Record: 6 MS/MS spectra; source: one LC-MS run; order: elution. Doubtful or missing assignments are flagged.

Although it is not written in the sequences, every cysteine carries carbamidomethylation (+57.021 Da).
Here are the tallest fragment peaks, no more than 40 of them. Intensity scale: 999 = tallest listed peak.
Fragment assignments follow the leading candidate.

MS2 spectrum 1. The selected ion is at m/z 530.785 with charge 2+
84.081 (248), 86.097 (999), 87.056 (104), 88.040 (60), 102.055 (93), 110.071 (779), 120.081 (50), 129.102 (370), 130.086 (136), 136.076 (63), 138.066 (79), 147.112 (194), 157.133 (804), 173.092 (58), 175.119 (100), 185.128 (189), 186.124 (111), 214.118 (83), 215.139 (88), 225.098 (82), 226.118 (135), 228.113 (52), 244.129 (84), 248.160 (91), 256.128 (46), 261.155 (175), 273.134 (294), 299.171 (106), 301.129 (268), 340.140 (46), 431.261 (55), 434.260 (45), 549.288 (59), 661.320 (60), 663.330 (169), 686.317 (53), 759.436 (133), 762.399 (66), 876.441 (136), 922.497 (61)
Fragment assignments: none made
Ranking: not identified

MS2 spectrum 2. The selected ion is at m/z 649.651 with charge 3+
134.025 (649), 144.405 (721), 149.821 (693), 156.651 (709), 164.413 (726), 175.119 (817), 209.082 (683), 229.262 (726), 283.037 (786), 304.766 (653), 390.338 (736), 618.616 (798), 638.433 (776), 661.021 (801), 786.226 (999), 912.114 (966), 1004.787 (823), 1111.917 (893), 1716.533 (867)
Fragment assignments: none made
Ranking: no reliable match

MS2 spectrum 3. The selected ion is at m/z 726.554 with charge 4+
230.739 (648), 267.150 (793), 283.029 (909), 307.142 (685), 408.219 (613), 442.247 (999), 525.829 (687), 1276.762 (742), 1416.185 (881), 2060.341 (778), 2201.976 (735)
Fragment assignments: none made
Ranking: unassigned

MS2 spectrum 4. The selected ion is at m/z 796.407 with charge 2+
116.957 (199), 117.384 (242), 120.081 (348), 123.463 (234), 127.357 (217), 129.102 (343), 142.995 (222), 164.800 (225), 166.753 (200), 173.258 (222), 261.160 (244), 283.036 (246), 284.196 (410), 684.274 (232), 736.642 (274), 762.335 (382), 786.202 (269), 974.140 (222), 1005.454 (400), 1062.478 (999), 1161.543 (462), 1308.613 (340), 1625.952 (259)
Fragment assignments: none made
Ranking: not identified

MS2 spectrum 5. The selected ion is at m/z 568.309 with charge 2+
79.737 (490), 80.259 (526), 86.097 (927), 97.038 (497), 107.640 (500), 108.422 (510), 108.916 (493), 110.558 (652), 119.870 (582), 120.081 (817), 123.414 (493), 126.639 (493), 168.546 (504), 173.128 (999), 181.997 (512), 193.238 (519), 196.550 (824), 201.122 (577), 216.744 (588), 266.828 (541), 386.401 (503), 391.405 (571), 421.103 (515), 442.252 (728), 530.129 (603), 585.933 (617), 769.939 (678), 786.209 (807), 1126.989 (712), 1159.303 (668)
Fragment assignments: none made
Ranking: no peptide assigned

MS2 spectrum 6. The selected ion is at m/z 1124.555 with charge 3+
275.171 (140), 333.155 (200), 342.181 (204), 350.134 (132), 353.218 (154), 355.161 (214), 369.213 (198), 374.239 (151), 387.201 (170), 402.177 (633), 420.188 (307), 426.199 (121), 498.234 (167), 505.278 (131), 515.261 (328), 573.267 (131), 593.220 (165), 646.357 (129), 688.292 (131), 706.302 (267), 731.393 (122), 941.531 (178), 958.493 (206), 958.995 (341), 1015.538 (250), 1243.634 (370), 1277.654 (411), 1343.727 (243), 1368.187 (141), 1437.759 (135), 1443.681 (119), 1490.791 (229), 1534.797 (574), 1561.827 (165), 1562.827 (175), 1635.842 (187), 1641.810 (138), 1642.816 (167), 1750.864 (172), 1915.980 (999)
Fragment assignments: none made
Ranking: no confident match

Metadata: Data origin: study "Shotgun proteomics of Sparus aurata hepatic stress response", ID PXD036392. Origin (species): Sparus aurata. Recorded for this sample: material: liver; trial: hypoxia; time: 48 h. Digestion protease: trypsin. MS used: Q Exactive.